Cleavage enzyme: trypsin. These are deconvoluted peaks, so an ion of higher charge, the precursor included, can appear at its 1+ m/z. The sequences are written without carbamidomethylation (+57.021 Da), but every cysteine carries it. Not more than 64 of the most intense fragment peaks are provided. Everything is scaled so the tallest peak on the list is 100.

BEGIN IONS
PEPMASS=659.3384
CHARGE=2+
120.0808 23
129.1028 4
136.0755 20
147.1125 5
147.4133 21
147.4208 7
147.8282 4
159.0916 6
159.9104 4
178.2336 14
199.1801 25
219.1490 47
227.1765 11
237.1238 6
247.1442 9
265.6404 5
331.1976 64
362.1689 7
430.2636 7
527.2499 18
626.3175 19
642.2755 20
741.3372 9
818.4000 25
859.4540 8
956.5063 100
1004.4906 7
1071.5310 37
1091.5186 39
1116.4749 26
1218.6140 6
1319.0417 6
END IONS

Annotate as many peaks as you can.
147.11 -> y1 +K | 331.20 -> y3 +PS | 430.26 -> y4 +V | 859.45 -> y8 | 956.51 -> y9 +P | 1071.53 -> y10 +D | 1218.61 -> y11 +F | 247.14 -> b2 +VF | 362.17 -> b3 +D | 129.10 -> y1-H2O | 219.15 -> a2 | 527.25 -> int. PSDNI | 626.32 -> int. PSDNIV | 120.08 -> imm(F)

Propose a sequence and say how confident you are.
VFDPSDNIVPSK
Match probability: 99%
Close rivals: n/a